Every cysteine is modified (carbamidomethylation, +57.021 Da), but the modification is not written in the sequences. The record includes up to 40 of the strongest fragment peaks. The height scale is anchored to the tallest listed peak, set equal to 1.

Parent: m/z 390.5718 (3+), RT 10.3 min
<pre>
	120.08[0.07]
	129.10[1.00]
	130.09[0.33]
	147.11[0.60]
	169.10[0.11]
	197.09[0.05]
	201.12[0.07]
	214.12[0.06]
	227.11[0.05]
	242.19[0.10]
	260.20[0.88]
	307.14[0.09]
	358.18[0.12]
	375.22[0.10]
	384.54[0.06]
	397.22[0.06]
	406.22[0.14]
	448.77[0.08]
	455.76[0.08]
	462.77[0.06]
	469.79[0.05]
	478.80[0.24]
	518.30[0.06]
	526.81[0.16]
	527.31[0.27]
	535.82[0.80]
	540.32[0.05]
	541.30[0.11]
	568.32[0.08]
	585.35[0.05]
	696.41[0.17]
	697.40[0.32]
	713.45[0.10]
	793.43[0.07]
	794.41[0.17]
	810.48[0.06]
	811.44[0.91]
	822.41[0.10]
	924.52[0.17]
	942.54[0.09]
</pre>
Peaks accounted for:
129.10 y1-H2O
130.09 y1-NH3
147.11 y1
197.09 b2-NH3
214.12 b2
242.19 y2-H2O
260.20 y2
358.18 internal NSR
375.22 y3
455.76 b8^2
469.79 y8-H2O^2
478.80 y8^2
526.81 y9-H2O^2
527.31 y9-NH3^2
535.82 y9^2
713.45 y6
Peptide matches:
* VNSRPIKDLK: very high
PTMs: none
Formula: C51H92N16O15
Error: +0.7 ppm
Explained intensity: 61%
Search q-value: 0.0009
Measured neutral mass: 1168.694 Da

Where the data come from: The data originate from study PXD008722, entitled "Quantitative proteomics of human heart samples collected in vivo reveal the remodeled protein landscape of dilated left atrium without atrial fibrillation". The sample under study is from Homo sapiens. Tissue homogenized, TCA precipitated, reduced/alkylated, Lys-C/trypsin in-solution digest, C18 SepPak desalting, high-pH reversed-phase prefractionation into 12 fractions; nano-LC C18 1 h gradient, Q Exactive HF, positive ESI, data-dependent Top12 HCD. The protease here was trypsin. Fragmented by HCD.